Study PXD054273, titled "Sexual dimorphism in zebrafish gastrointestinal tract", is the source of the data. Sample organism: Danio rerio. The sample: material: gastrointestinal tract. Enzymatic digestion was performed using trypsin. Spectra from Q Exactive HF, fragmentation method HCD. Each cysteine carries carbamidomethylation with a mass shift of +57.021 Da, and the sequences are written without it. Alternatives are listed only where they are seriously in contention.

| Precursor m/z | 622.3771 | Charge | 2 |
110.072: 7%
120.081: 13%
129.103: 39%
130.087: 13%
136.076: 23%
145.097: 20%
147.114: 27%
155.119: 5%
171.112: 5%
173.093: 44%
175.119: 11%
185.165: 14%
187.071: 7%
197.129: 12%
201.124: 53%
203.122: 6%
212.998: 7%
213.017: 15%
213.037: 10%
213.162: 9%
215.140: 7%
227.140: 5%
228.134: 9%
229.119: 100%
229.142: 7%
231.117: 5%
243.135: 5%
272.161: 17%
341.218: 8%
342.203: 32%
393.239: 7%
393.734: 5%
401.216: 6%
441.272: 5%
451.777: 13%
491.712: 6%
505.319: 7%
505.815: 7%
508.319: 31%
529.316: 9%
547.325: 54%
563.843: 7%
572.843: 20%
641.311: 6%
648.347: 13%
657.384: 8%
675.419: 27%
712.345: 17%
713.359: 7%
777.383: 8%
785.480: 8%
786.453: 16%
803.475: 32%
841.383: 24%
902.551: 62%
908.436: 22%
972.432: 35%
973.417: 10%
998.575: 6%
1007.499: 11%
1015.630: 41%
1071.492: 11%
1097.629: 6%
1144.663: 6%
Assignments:
147.114	y1+ +K
547.325	y5+
675.419	y6+ +K
803.475	y7+ +Q
902.551	y8+ +V
451.777	y8++
1015.630	y9+ +I
508.319	y9++
1144.663	y10+ +E
572.843	y10++
229.119	b2+ +VE
342.203	b3+ +I
441.272	b4+ +V
998.575	b9+
1097.629	b10+ +V
129.103	y1-H2O+
130.087	y1-NH3+
786.453	y7-NH3+
393.734	y7-NH3++
563.843	y10-H2O++
201.124	a2+
185.165	internal IV-CO
213.162	internal IV
215.140	internal EI-CO
228.134	internal VQ
243.135	internal EI
341.218	internal IVQ
401.216	internal PFGV
120.081	F immonium
Likeliest peptide: VEIVQKPFGVK (prob. 99%)
Modified residues: none
Precursor error: +4.9 ppm
Cleavages seen: 8 of 10
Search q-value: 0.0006
Organism: Danio rerio